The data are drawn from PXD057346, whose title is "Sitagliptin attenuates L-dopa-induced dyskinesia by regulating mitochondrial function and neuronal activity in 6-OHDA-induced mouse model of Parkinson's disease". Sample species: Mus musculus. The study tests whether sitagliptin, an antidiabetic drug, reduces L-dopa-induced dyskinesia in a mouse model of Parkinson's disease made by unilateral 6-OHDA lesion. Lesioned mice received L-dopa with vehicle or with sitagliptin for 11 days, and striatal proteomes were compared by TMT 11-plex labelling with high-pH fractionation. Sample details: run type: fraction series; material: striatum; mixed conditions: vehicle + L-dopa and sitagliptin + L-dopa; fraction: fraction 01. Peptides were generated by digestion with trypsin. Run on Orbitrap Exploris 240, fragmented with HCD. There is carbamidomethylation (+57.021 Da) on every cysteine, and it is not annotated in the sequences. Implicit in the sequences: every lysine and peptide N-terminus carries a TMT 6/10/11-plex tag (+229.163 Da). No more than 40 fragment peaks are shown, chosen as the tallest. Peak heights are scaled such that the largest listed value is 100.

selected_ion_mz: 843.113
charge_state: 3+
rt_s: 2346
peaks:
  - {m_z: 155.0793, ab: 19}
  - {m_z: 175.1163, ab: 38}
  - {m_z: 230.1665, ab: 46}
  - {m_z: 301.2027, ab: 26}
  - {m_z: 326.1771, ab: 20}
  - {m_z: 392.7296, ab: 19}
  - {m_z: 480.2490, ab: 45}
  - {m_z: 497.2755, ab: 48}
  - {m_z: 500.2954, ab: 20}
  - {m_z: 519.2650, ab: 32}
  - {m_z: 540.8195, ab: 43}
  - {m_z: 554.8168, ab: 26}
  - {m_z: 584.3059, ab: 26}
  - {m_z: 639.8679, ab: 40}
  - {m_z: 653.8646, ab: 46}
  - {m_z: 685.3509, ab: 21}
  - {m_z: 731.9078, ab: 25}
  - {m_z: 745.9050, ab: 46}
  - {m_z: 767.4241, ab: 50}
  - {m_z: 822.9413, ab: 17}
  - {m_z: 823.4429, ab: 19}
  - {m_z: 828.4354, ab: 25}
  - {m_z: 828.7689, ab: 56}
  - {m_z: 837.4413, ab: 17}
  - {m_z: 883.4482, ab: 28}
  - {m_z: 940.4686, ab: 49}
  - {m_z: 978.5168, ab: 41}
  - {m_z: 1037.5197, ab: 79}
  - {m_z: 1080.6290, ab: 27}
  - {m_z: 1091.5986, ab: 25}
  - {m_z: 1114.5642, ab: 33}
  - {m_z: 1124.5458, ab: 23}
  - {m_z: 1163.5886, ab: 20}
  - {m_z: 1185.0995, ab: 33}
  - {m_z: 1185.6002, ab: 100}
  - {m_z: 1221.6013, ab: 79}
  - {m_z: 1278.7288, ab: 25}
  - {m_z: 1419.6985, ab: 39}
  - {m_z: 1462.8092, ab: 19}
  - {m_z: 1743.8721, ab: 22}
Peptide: AAQGARPGGLPTPSPGPTTSPGPAR, confident
Modifications: only the fixed ones; Chemical formula: C106[13C]4H180N33[15N]O34; Monoisotopic mass: 2526.3506 Da; Cleavages seen: 13 of 24; Taxon: Mus musculus; Order taken from the database: A2-Q3, G4-R6, P7-L10, P11-T12, P17-T18, P21-A24
Annotation:
155.0793  int. PG
175.1163  y1
230.1665  intact tag
301.2027  b1
326.1771  y3-NH3
392.7296  b6(2+)
480.2490  y5-NH3
497.2755  y5
500.2954  b3
519.2650  y11(2+)
554.8168  b10(2+)
584.3059  y6
653.8646  b12(2+)
685.3509  y7
745.9050  b14(2+)
767.4241  b6-NH3
822.9413  b16(2+)
823.4429  b16(2+) iso1
837.4413  parent-NH3(3+)
883.4482  y9
940.4686  y10
978.5168  b9-NH3
1037.5197  y11
1091.5986  b10-NH3
1124.5458  y12
1221.6013  y13
1419.6985  y15
1743.8721  y19